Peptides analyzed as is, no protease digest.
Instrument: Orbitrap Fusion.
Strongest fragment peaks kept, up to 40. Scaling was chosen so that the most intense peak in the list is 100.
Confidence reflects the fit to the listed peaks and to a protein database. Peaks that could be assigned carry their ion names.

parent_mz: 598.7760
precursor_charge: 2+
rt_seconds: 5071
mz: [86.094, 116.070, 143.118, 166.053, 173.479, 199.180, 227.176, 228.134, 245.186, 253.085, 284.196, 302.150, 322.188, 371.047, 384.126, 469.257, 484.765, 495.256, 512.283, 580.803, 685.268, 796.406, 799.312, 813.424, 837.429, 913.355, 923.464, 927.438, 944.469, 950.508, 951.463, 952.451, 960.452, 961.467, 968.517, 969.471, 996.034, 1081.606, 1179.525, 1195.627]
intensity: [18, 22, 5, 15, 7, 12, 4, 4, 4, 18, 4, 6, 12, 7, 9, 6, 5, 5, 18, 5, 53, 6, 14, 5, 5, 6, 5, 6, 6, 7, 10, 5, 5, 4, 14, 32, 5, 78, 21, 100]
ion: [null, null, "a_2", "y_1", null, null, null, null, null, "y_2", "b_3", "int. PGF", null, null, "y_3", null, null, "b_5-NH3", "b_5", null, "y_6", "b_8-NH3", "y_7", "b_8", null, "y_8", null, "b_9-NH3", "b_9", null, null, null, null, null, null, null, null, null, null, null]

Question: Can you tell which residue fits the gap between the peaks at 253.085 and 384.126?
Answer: The difference is 131.041, which corresponds to methionine (M), residue mass 131.040.

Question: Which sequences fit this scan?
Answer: {"GLLNNPGFMSM[Oxidation]": 0.99}

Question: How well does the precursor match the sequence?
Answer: Taking 598.7756 as the calculated m/z, the error equals +0.7 ppm.